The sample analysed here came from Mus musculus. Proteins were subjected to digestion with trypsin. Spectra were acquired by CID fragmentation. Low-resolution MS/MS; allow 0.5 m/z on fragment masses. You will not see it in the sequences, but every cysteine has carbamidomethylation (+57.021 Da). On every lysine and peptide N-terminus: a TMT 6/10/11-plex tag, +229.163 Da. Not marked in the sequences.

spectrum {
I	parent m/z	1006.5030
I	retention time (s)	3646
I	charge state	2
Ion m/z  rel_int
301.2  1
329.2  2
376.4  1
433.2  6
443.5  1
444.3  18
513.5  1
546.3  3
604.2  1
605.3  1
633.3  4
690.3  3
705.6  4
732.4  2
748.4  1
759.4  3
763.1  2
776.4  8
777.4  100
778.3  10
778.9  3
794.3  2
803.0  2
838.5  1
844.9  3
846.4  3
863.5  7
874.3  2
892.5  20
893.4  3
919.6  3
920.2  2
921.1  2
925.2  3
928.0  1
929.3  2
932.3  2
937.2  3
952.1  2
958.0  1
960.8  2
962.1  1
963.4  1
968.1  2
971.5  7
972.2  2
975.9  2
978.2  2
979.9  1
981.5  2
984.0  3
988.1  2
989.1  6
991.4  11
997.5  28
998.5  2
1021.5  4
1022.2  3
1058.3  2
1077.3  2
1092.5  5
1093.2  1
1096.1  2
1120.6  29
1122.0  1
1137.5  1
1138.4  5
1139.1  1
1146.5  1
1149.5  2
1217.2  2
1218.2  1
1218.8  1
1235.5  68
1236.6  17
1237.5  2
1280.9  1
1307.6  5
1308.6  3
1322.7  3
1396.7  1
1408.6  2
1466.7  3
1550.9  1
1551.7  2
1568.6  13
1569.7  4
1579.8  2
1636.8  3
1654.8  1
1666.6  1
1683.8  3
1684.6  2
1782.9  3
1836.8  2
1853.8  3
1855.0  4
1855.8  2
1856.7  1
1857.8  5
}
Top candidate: VDCTASGAEN(deam)SGSLGK
Estimated probability: 99%
Modified residues: deamidation on N10; Molecular formula: C76[13C]8H140N20[15N]2O32S; Explained intensity: 72%; Taxon: Mus musculus; Neutral mass: 2010.991 Da; Stretches of unproven order: C3-T4, G7-A8
Fragment ions: 329.2 = b1; 433.2 = y2; 444.3 = b2; 546.3 = y3; 633.3 = y4; 690.3 = y5; 759.4 = y6-H2O; 776.4 = b5; 777.4 = y6; 778.3 = y6 M+1; 846.4 = b6-NH3; 863.5 = b6; 892.5 = y7; 893.4 = y7 M+1; 991.4 = b8; 997.5 = prec-H2O(2+); 1021.5 = y8; 1120.6 = b9; 1149.5 = y10; 1235.5 = b10; 1236.6 = y11; 1237.5 = y11 M+1; 1307.6 = y12; 1308.6 = y12 M+1; 1466.7 = b13; 1568.6 = y14; 1569.7 = y14 M+1; 1579.8 = b14; 1636.8 = b15; 1683.8 = y15